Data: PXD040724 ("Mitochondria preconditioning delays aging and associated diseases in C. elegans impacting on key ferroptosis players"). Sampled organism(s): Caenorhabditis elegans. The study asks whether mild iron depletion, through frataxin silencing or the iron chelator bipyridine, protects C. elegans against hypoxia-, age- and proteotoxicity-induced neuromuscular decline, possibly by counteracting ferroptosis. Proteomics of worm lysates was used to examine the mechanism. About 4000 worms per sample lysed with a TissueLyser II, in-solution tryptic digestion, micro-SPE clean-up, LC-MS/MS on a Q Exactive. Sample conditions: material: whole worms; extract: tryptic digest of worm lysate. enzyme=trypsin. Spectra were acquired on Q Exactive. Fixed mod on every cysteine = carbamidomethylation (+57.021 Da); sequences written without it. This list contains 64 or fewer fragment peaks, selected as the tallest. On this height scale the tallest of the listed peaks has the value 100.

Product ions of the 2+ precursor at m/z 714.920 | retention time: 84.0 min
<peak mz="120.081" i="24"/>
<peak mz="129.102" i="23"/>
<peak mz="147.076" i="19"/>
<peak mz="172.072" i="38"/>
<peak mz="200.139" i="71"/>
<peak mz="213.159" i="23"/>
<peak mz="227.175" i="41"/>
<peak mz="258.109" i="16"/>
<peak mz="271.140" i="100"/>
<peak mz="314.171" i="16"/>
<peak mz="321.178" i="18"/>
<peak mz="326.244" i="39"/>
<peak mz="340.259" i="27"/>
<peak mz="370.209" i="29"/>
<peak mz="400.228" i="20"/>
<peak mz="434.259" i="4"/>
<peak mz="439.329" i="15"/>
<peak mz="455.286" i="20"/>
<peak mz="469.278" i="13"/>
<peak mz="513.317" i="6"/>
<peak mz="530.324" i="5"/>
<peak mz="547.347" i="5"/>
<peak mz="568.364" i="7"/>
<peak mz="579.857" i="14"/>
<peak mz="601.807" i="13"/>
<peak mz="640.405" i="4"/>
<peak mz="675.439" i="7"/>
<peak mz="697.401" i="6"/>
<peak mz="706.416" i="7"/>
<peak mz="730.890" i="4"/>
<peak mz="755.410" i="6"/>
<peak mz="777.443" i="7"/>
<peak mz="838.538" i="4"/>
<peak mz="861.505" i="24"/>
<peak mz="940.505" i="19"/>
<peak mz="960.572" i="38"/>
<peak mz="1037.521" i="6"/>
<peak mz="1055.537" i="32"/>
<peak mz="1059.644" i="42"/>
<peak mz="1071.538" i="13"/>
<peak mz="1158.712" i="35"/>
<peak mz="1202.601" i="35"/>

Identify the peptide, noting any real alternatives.
NGVVVVADKLISSK
Match probability: 0.90

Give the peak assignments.
ion	m/z
y3	321.178
y4	434.259
y5	547.347
y6	675.439
y8	861.505
y9	960.572
y10	1059.644
y10^2	530.324
y11	1158.712
y11^2	579.857
b2	172.072
b3	271.140
b4	370.209
b5	469.278
y1-H2O	129.102
precursor-NH3^2	706.416
internal LI	227.175
Further peaks fit a co-eluting peptide: NLFDYSNLTSKK (2+), giving y7 777.443, y8 940.505, y9 1055.537, y10 1202.601